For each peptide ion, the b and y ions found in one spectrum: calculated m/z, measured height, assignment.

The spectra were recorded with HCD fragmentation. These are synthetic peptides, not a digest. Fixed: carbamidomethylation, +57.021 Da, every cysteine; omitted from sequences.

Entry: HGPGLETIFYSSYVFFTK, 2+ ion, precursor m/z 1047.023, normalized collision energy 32
  147.113 (rel. 345) <y1+>
  195.088 (rel. 861) <b2+>
  248.160 (rel. 976) <y2+>
  349.162 (rel. 111) <b4+>
  395.229 (rel. 805) <y3+>
  462.246 (rel. 318) <b5+>
  476.748 (rel. 248) <b9++>
  542.297 (rel. 999) <y4+>
  558.280 (rel. 403) <b10++>
  591.289 (rel. 342) <b6+>
  601.796 (rel. 107) <b11++>
  641.366 (rel. 326) <y5+>
  645.312 (rel. 32) <b12++>
  692.336 (rel. 180) <b7+>
  726.843 (rel. 29) <b13++>
  776.378 (rel. 104) <b14++>
  804.429 (rel. 115) <y6+>
  805.420 (rel. 517) <b8+>
  891.461 (rel. 161) <y7+>
  949.982 (rel. 122) <y16++>
  952.489 (rel. 578) <b9+>
  978.493 (rel. 378) <y8+>
  1115.552 (rel. 279) <b10+>
  1141.556 (rel. 275) <y9+>
  1202.584 (rel. 112) <b11+>
  1288.625 (rel. 452) <y10+>
  1289.616 (rel. 531) <b12+>
  1401.709 (rel. 133) <y11+>
  1452.679 (rel. 333) <b13+>
  1502.757 (rel. 167) <y12+>
  1551.748 (rel. 366) <b14+>
  1631.799 (rel. 130) <y13+>
  1698.816 (rel. 200) <b15+>
  1801.905 (rel. 43) <y15+>
  1845.885 (rel. 70) <b16+>
  1898.958 (rel. 137) <y16+>
  1955.979 (rel. 41) <y17+>

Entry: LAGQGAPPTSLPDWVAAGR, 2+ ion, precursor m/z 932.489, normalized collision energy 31
  175.119 (rel. 27) <y1+>
  185.128 (rel. 36) <b2+>
  232.140 (rel. 22) <y2+>
  242.150 (rel. 53) <b3+>
  303.178 (rel. 14) <y3+>
  370.208 (rel. 39) <b4+>
  374.215 (rel. 50) <y4+>
  427.230 (rel. 20) <b5+>
  473.283 (rel. 19) <y5+>
  498.267 (rel. 48) <b6+>
  635.333 (rel. 57) <y12++>
  659.362 (rel. 103) <y6+>
  683.859 (rel. 999) <y13++>
  719.378 (rel. 11) <y14++>
  871.442 (rel. 198) <y8+>
  984.526 (rel. 42) <y9+>
  993.536 (rel. 18) <b11+>
  1071.558 (rel. 49) <y10+>
  1172.606 (rel. 27) <y11+>
  1269.659 (rel. 125) <y12+>
  1366.711 (rel. 759) <y13+>
  1437.749 (rel. 36) <y14+>
  1494.770 (rel. 68) <y15+>

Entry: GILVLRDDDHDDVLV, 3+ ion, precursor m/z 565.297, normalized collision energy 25
  118.086 (rel. 258) <y1+>
  171.113 (rel. 34) <b2+>
  231.170 (rel. 67) <y2+>
  284.197 (rel. 30) <b3+>
  625.312 (rel. 31) <b11++>
  656.312 (rel. 15) <y11++>
  682.826 (rel. 564) <b12++>
  705.847 (rel. 20) <y12++>
  732.360 (rel. 999) <b13++>
  762.389 (rel. 115) <y13++>
  788.902 (rel. 363) <b14++>

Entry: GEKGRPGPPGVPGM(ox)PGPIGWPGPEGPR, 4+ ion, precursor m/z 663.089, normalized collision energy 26
  175.119 (rel. 7) <y1+>
  187.071 (rel. 8) <b2+>
  272.172 (rel. 8) <y2+>
  278.148 (rel. 35) <y5++>
  329.193 (rel. 49) <y3+>
  355.185 (rel. 410) <y7++>
  372.188 (rel. 4) <b4+>
  377.209 (rel. 4) <b12+++>
  396.216 (rel. 28) <b13+++>
  445.228 (rel. 279) <b14+++>
  448.225 (rel. 63) <y8++>
  458.236 (rel. 4) <y4+>
  467.249 (rel. 6) <b10++>
  477.578 (rel. 19) <b15+++>
  496.586 (rel. 262) <b16+++>
  516.783 (rel. 165) <b11++>
  528.937 (rel. 59) <b17+++>
  555.289 (rel. 46) <y5+>
  565.309 (rel. 7) <b12++>
  566.631 (rel. 52) <b18+++>
  581.804 (rel. 138) <y11++>
  585.638 (rel. 79) <b19+++>
  593.820 (rel. 293) <b13++>
  610.315 (rel. 9) <y12++>
  612.310 (rel. 93) <y6+>
  647.665 (rel. 45) <b20+++>
  658.841 (rel. 267) <y13++>
  667.338 (rel. 999) <b14++>
  682.363 (rel. 9) <b7+>
  709.363 (rel. 859) <y7+>
  715.864 (rel. 10) <b15++>
  744.375 (rel. 493) <b16++>
  774.388 (rel. 8) <b24+++>
  779.416 (rel. 7) <b8+>
  849.443 (rel. 72) <b18++>
  877.954 (rel. 224) <b19++>
  895.442 (rel. 81) <y8+>
  952.464 (rel. 266) <y9+>
  970.994 (rel. 89) <b20++>
  1032.558 (rel. 39) <b11+>
  1065.548 (rel. 31) <y10+>
  1162.600 (rel. 145) <y11+>
  1186.633 (rel. 6) <b13+>
  1219.622 (rel. 10) <y12+>
  1316.675 (rel. 14) <y13+>
  1333.668 (rel. 9) <b14+>

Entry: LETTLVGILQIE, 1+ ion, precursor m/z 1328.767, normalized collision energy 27
  389.203 (rel. 153) <y3+>
  558.313 (rel. 429) <b5+>
  657.382 (rel. 384) <b6+>
  672.393 (rel. 244) <y6+>
  714.403 (rel. 900) <b7+>
  771.461 (rel. 342) <y7+>
  827.487 (rel. 999) <b8+>
  940.571 (rel. 415) <b9+>
  1068.630 (rel. 440) <b10+>
  1181.714 (rel. 412) <b11+>

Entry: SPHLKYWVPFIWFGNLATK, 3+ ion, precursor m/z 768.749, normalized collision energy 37
  147.113 (rel. 257) <y1+>
  185.092 (rel. 188) <b2+>
  248.160 (rel. 394) <y2+>
  319.198 (rel. 353) <y3+>
  322.151 (rel. 632) <b3+>
  432.282 (rel. 157) <y4+>
  435.235 (rel. 368) <b4+>
  546.325 (rel. 194) <y5+>
  563.330 (rel. 139) <b5+>
  603.346 (rel. 819) <y6+>
  726.393 (rel. 168) <b6+>
  750.414 (rel. 999) <y7+>
  912.473 (rel. 213) <b7+>
  936.494 (rel. 931) <y8+>
  993.525 (rel. 71) <b16++>
  1011.541 (rel. 354) <b8+>
  1049.578 (rel. 343) <y9+>
  1196.646 (rel. 73) <y10+>
  1293.699 (rel. 191) <y11+>

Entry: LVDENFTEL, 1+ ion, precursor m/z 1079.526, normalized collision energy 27
  213.160 (rel. 93) <b2+>
  261.145 (rel. 46) <y2+>
  328.187 (rel. 173) <b3+>
  362.192 (rel. 140) <y3+>
  457.229 (rel. 230) <b4+>
  509.261 (rel. 136) <y4+>
  571.272 (rel. 594) <b5+>
  623.304 (rel. 163) <y5+>
  718.341 (rel. 999) <b6+>
  752.346 (rel. 52) <y6+>
  819.388 (rel. 523) <b7+>
  867.373 (rel. 83) <y7+>
  948.431 (rel. 600) <b8+>
  966.441 (rel. 25) <y8+>

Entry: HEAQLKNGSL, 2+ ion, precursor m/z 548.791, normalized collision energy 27
  110.071 (rel. 534) <immonium H>
  132.102 (rel. 46) <y1+>
  219.134 (rel. 92) <y2+>
  267.109 (rel. 999) <b2+>
  276.155 (rel. 29) <y3+>
  338.146 (rel. 131) <b3+>
  390.198 (rel. 82) <y4+>
  411.217 (rel. 169) <b7++>
  439.728 (rel. 147) <b8++>
  466.204 (rel. 268) <b4+>
  483.244 (rel. 241) <b9++>
  518.293 (rel. 224) <y5+>
  579.289 (rel. 424) <b5+>
  631.377 (rel. 209) <y6+>
  707.383 (rel. 241) <b6+>
  759.436 (rel. 112) <y7+>
  830.473 (rel. 904) <y8+>
  878.448 (rel. 38) <b8+>
  959.516 (rel. 460) <y9+>

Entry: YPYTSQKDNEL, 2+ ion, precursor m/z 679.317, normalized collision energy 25
  132.102 (rel. 50) <y1+>
  261.123 (rel. 303) <b2+>
  375.187 (rel. 22) <y3+>
  424.187 (rel. 166) <b3+>
  467.727 (rel. 12) <y8++>
  490.214 (rel. 13) <y4+>
  492.227 (rel. 14) <b8++>
  525.234 (rel. 124) <b4+>
  549.249 (rel. 170) <b9++>
  549.259 (rel. 170) <y9++>
  597.786 (rel. 999) <y10++>
  612.266 (rel. 37) <b5+>
  613.770 (rel. 404) <b10++>
  618.309 (rel. 98) <y5+>
  740.325 (rel. 96) <b6+>
  746.368 (rel. 63) <y6+>
  833.400 (rel. 274) <y7+>
  868.420 (rel. 47) <b7+>
  934.448 (rel. 359) <y8+>
  983.447 (rel. 53) <b8+>
  1097.490 (rel. 413) <b9+>
  1097.511 (rel. 413) <y9+>
  1194.564 (rel. 92) <y10+>
  1226.532 (rel. 30) <b10+>

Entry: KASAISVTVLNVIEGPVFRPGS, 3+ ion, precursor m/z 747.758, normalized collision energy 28
  106.050 (rel. 88) <y1+>
  200.139 (rel. 47) <b2+>
  260.124 (rel. 151) <y3+>
  358.208 (rel. 60) <b4+>
  380.211 (rel. 263) <y7++>
  408.722 (rel. 102) <y8++>
  416.225 (rel. 142) <y4+>
  429.258 (rel. 55) <b9++>
  471.293 (rel. 102) <b5+>
  485.800 (rel. 269) <b10++>
  542.822 (rel. 395) <b11++>
  563.294 (rel. 187) <y5+>
  592.356 (rel. 520) <b12++>
  648.898 (rel. 57) <b13++>
  657.393 (rel. 115) <b7+>
  742.417 (rel. 152) <y14++>
  758.441 (rel. 147) <b8+>
  759.415 (rel. 626) <y7+>
  816.436 (rel. 999) <y8+>
  857.509 (rel. 229) <b9+>
  945.479 (rel. 757) <y9+>
  970.593 (rel. 125) <b10+>
  991.575 (rel. 108) <b19++>
  1058.563 (rel. 392) <y10+>
  1084.636 (rel. 302) <b11+>
  1183.704 (rel. 184) <b12+>

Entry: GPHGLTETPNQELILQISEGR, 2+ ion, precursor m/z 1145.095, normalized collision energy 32
  175.119 (rel. 159) <y1+>
  232.140 (rel. 109) <y2+>
  292.140 (rel. 288) <b3+>
  349.162 (rel. 256) <b4+>
  448.215 (rel. 231) <y4+>
  462.246 (rel. 318) <b5+>
  561.299 (rel. 208) <y5+>
  563.294 (rel. 190) <b6+>
  689.358 (rel. 166) <y6+>
  692.336 (rel. 144) <b7+>
  793.384 (rel. 358) <b8+>
  802.442 (rel. 253) <y7+>
  915.526 (rel. 183) <y8+>
  1028.610 (rel. 168) <y9+>
  1068.058 (rel. 553) <y19++>
  1157.652 (rel. 121) <y10+>
  1487.749 (rel. 171) <b14+>
  1496.807 (rel. 999) <y13+>
  1597.854 (rel. 373) <y14+>
  1726.897 (rel. 209) <y15+>
  1827.945 (rel. 234) <y16+>

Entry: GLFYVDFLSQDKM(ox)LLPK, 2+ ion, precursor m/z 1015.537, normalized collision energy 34
  147.113 (rel. 145) <y1+>
  171.113 (rel. 114) <b2+>
  244.166 (rel. 999) <y2+>
  318.181 (rel. 775) <b3+>
  357.250 (rel. 91) <y3+>
  470.334 (rel. 29) <y4+>
  481.245 (rel. 163) <b4+>
  538.294 (rel. 16) <y9++>
  580.313 (rel. 59) <b5+>
  668.371 (rel. 20) <y11++>
  695.340 (rel. 42) <b6+>
  725.884 (rel. 16) <y12++>
  745.464 (rel. 56) <y6+>
  775.418 (rel. 17) <y13++>
  842.408 (rel. 50) <b7+>
  856.950 (rel. 10) <y14++>
  860.491 (rel. 30) <y7+>
  930.484 (rel. 11) <y15++>
  955.492 (rel. 25) <b8+>
  988.550 (rel. 30) <y8+>
  1042.524 (rel. 13) <b9+>
  1075.582 (rel. 131) <y9+>
  1188.666 (rel. 79) <y10+>
  1335.734 (rel. 43) <y11+>
  1413.705 (rel. 8) <b12+>
  1450.761 (rel. 98) <y12+>
  1549.829 (rel. 35) <y13+>
  1560.740 (rel. 17) <b13+>
  1673.824 (rel. 15) <b14+>
  1712.893 (rel. 13) <y14+>
  1786.908 (rel. 10) <b15+>

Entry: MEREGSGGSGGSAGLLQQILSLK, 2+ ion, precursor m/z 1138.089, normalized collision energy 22
  147.113 (rel. 156) <y1+>
  260.197 (rel. 259) <y2+>
  347.229 (rel. 693) <y3+>
  460.313 (rel. 600) <y4+>
  546.234 (rel. 146) <b4+>
  573.397 (rel. 207) <y5+>
  701.456 (rel. 192) <y6+>
  829.514 (rel. 218) <y7+>
  851.894 (rel. 273) <b18++>
  908.436 (rel. 489) <b19++>
  942.598 (rel. 138) <y8+>
  964.978 (rel. 341) <b20++>
  1008.048 (rel. 889) <y21++>
  1008.494 (rel. 999) <b21++>
  1065.036 (rel. 714) <b22++>
  1112.704 (rel. 158) <y10+>
  1163.475 (rel. 155) <b13+>
  1446.664 (rel. 420) <b16+>
  1574.723 (rel. 199) <b17+>
  1702.781 (rel. 179) <b18+>
  1815.865 (rel. 258) <b19+>
  1928.949 (rel. 340) <b20+>

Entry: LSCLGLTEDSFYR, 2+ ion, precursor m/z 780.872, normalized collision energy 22
  175.119 (rel. 54) <y1+>
  201.123 (rel. 41) <b2+>
  338.182 (rel. 61) <y2+>
  361.154 (rel. 319) <b3+>
  474.238 (rel. 200) <b4+>
  485.251 (rel. 55) <y3+>
  531.260 (rel. 154) <b5+>
  572.283 (rel. 100) <y4+>
  644.344 (rel. 168) <b6+>
  680.814 (rel. 546) <y11++>
  687.310 (rel. 154) <y5+>
  724.330 (rel. 139) <y12++>
  745.391 (rel. 67) <b7+>
  816.352 (rel. 237) <y6+>
  874.434 (rel. 34) <b8+>
  917.400 (rel. 807) <y7+>
  989.461 (rel. 34) <b9+>
  1030.484 (rel. 276) <y8+>
  1076.493 (rel. 8) <b10+>
  1087.505 (rel. 999) <y9+>
  1200.589 (rel. 320) <y10+>
  1223.561 (rel. 9) <b11+>
  1360.620 (rel. 65) <y11+>
  1386.625 (rel. 9) <b12+>
  1447.652 (rel. 24) <y12+>